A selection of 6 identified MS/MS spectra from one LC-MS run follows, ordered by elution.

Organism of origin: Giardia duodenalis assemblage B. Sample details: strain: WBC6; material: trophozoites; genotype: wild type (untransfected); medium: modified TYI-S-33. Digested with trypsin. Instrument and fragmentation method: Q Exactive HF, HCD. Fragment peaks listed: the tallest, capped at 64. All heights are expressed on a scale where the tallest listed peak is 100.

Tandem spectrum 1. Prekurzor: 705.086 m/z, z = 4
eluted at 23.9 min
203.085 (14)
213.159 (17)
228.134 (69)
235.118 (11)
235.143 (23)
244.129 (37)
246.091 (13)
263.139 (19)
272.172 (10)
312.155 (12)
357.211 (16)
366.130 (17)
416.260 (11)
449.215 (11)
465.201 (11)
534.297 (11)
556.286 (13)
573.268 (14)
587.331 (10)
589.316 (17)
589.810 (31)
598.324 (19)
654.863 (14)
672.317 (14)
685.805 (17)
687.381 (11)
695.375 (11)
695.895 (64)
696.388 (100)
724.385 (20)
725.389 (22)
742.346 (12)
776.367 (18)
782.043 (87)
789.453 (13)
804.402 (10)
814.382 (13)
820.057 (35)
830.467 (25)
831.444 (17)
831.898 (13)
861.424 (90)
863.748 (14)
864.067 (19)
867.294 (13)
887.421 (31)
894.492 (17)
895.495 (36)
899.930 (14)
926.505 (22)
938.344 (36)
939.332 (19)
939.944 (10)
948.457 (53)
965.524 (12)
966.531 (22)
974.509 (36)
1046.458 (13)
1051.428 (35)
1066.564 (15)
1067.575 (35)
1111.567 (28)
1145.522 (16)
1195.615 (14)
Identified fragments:
mz,ion
272.172,y2 +PR
804.402,y7
861.424,y8 +G
974.509,y9 +I
1111.567,y10 +H
556.286,y10²⁺
899.930,y17²⁺
948.457,y18²⁺ +P
782.043,y22³⁺
820.057,y23³⁺ +N
887.421,y25³⁺ +AM
228.134,b3 +GVA
939.944,y18-NH3²⁺
244.129,internal GVS
312.155,internal PVD
357.211,internal IGVS
449.215,internal PVDH
Sequences that fit: {"GVAMNPVDHPHGGGNHQHIGVSSC(cam)VPR via the M+1 peak": 0.85}
PTMs: carbamidomethylation on C24 | Calculated monoisotopic mass: 2815.3143 Da | Order not fixed by the main ion series: G1-V2, P6-H9, H11-Q17, V21-V25, P26-R27

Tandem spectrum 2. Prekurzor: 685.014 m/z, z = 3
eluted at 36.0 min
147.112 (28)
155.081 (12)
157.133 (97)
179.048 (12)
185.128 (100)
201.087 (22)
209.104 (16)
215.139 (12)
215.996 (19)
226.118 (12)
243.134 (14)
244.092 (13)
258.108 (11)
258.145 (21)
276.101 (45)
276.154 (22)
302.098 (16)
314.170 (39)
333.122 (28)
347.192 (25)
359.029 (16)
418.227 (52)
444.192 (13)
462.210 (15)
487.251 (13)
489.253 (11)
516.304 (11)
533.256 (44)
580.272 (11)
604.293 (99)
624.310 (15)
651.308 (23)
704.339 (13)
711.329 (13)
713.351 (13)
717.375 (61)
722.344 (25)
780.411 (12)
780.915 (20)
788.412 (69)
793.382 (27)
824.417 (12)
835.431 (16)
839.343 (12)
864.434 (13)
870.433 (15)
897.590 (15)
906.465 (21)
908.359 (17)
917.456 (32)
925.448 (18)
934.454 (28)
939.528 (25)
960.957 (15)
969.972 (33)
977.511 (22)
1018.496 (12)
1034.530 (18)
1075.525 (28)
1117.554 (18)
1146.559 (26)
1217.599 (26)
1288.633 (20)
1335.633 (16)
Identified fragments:
mz,ion
147.112,y1 +K
276.154,y2 +E
347.192,y3 +A
418.227,y4 +A
533.256,y5 +D
604.293,y6 +A
717.375,y7 +L
788.412,y8 +A
917.456,y9 +E
1018.496,y10 +T
1075.525,y11 +G
1146.559,y12 +A
1217.599,y13 +A
1288.633,y14 +A
713.351,y15²⁺ +H
934.454,y19²⁺
969.972,y20²⁺ +A
185.128,b2 +IA
314.170,b3 +E
835.431,b8
906.465,b9 +A
977.511,b10 +A
489.253,b10²⁺
1034.530,b11 +G
258.145,y2-H2O
704.339,y15-H2O²⁺
925.448,y19-H2O²⁺
1117.554,b12-H2O
157.133,a2
201.087,internal AE
209.104,internal AH
215.139,internal EL-CO
243.134,internal EL
258.108,internal ADA
Sequences that fit: {"IAELEAHAAAGTEALADAAEK via the M+1 peak": 0.99}
PTMs: none | Calculated monoisotopic mass: 2051.0171 Da | Order not fixed by the main ion series: L4-A6

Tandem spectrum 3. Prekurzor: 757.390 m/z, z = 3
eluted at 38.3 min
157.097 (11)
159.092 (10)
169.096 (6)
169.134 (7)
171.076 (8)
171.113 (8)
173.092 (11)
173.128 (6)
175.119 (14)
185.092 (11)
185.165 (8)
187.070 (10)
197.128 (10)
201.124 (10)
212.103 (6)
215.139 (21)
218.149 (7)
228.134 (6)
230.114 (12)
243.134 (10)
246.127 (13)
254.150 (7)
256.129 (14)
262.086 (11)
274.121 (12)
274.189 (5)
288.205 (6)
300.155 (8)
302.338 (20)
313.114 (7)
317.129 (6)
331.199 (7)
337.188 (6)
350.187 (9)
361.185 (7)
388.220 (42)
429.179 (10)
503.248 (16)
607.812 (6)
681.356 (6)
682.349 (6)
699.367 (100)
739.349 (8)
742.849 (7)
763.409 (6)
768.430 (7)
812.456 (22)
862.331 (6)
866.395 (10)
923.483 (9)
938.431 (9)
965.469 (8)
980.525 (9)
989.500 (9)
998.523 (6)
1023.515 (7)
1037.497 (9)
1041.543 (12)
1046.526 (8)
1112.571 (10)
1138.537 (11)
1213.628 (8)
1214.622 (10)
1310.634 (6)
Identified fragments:
mz,ion
331.199,y3 +PSK
388.220,y4 +G
503.248,y5 +D
699.367,y7 +PV
350.187,y7²⁺
812.456,y8 +L
1041.543,y10 +TQ
1213.628,y12 +TA
187.070,b2 +EG
300.155,b3 +L
157.097,y3-H2O²⁺
681.356,y7-H2O
682.349,y7-NH3
923.483,y9-NH3
429.179,b4-H2O
938.431,b9-H2O
1037.497,b10-H2O
1138.537,b11-H2O
1310.634,b13-H2O
169.134,internal PV-CO
171.113,internal GL
173.092,internal TA
173.128,internal TV-CO
185.092,internal PS
197.128,internal PV
201.124,internal TV
212.103,internal TQ-H2O
230.114,internal TQ
1214.622,y12 iso1
Sequences that fit: {"EGLM(ox)TTVHAVTATQLPVDGPSK via the M+2 peak": 0.90}
PTMs: oxidation on M4 | Calculated monoisotopic mass: 2267.1467 Da | Order not fixed by the main ion series: E1-G2, M4-V10, T11-A12, T13-Q14, P16-V17, P20-K22

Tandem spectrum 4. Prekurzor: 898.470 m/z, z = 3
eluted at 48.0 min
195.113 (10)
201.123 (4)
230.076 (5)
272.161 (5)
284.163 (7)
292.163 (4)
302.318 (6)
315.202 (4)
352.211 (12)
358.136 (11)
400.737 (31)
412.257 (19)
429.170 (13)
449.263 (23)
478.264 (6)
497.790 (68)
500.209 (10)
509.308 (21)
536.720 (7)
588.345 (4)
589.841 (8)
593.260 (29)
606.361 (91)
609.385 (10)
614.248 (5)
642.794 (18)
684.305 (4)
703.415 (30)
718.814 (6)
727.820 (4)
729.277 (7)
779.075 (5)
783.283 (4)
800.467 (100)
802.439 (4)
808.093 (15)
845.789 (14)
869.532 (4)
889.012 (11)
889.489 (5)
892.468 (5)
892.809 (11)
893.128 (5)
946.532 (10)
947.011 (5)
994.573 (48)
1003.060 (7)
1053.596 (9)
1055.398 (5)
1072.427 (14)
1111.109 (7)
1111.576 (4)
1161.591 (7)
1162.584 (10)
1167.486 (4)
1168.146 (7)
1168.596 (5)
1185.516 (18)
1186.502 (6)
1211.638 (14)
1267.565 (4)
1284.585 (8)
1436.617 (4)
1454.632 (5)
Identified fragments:
mz,ion
315.202,y3 +PAK
412.257,y4 +P
509.308,y5 +P
606.361,y6 +P
703.415,y7 +P
352.211,y7²⁺
800.467,y8 +P
400.737,y8²⁺
449.263,y9²⁺ +P
994.573,y10 +P
497.790,y10²⁺
1168.146,y24²⁺
230.076,b2 +ND
358.136,b3 +Q
429.170,b4 +A
500.209,b5 +A
614.248,b6 +N
729.277,b7 +D
1072.427,b11
1185.516,b12 +L
1284.585,b13 +V
201.123,y2-NH3
783.283,b8-NH3
1055.398,b11-NH3
1267.565,b13-NH3
892.468,precursor-NH3³⁺
195.113,internal PP
292.163,internal PPP
892.809,precursor-NH3³⁺ iso1
Sequences that fit: {"NDQAANDAGSQLVTSLIPPPPPPPPAK via the M+1 peak": 0.99}
PTMs: none | Calculated monoisotopic mass: 2691.3868 Da | Order not fixed by the main ion series: N1-D2, A8-Q11, T14-I17, P25-K27

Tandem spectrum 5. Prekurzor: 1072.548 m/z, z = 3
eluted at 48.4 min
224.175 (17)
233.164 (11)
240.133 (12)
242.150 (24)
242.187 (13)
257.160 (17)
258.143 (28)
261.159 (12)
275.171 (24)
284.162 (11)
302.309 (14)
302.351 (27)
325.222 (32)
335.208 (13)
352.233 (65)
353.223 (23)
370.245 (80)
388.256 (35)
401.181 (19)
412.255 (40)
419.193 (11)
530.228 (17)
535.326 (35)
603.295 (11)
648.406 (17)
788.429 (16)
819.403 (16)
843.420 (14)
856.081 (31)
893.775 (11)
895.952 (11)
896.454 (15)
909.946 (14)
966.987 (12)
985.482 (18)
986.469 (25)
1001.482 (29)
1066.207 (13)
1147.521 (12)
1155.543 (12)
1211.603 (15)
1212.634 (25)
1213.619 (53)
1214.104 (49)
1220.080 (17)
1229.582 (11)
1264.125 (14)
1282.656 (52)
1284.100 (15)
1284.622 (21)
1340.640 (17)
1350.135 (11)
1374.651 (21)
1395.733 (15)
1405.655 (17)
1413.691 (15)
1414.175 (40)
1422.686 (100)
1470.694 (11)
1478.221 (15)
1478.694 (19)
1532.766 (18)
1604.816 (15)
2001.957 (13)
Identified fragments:
mz,ion
275.171,y2 +QK
388.256,y3 +L
535.326,y4 +F
648.406,y5 +L
1211.603,y9
1282.656,y10 +A
1395.733,y11 +I
2001.957,y16
1001.482,y16²⁺
1213.619,y20²⁺
1264.125,y21²⁺ +T
1422.686,y24²⁺ +PGY
242.187,b2 +KI
370.245,b3 +Q
788.429,b7
909.946,b16²⁺
1413.691,b24²⁺
257.160,y2-H2O
258.143,y2-NH3
1414.175,y24-NH3²⁺
1478.221,y25-NH3²⁺
224.175,b2-H2O
352.233,b3-H2O
353.223,b3-NH3
1066.207,precursor-NH3³⁺
233.164,internal LF-CO
242.150,internal IQ
261.159,internal LF
419.193,internal PGYT
Sequences that fit: {"KIQPGYTPVIDC(cam)HTAHIAC(cam)QFQLFLQK via the M+2 peak": 0.90}
PTMs: carbamidomethylation on C12 and carbamidomethylation on C19 | Calculated monoisotopic mass: 3212.6263 Da | Order not fixed by the main ion series: K1-I2, P4-Y6, P8-D11, C12-H16, C19-Q22, Q26-K27

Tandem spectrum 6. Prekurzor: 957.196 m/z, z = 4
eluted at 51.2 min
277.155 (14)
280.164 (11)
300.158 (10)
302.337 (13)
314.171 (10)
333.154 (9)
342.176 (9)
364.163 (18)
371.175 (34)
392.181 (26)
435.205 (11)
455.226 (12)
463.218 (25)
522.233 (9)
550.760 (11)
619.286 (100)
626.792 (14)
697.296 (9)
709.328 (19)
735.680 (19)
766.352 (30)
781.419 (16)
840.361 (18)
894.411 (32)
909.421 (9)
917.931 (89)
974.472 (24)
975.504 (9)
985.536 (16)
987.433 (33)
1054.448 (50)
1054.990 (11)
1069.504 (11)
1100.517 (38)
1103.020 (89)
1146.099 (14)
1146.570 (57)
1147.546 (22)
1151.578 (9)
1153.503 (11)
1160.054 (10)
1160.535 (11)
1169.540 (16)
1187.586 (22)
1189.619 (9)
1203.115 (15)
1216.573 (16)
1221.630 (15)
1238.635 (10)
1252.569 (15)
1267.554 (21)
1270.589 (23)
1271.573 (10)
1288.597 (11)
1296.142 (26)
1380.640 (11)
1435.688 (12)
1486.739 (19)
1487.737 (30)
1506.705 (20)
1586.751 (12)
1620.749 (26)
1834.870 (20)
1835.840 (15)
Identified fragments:
mz,ion
364.163,y3 +C(cam)GK
435.205,y4 +A
522.233,y5 +S
619.286,y6 +P
766.352,y7 +F
894.411,y9 +GA
1054.448,y10 +C(cam)
1153.503,y11 +V
1267.554,y12 +N
1380.640,y13 +L
1834.870,y17
917.931,y17²⁺
974.472,y18²⁺ +I
1103.020,y20²⁺ +PC(cam)
735.680,y20³⁺
1160.054,y21²⁺ +N
342.176,b3 +NNL
709.328,b6 +TEH
840.361,b7 +M
987.433,b8 +F
1100.517,b9 +L
550.760,b9²⁺
1288.597,b11 +ST
1435.688,b12 +F
1506.705,b13 +A
1620.749,b14 +N
1069.504,b28³⁺
909.421,y17-NH3²⁺
1169.540,b10-H2O
1270.589,b11-H2O
1271.573,b11-NH3
333.154,internal FAN
371.175,internal PC(cam)I
455.226,internal PNDK
697.296,internal PC(cam)IPND
Sequences that fit: {"NNLTEHMFLSTFANPC(cam)IPNDKLNVC(cam)GAFPSAC(cam)GK via the M+1 peak": 0.98}
PTMs: carbamidomethylation on C16, carbamidomethylation on C25 and carbamidomethylation on C32 | Calculated monoisotopic mass: 3823.7579 Da | Order not fixed by the main ion series: N1-L3, T4-H6, S10-T11, P15-C16, P18-K21, G26-A27, C32-K34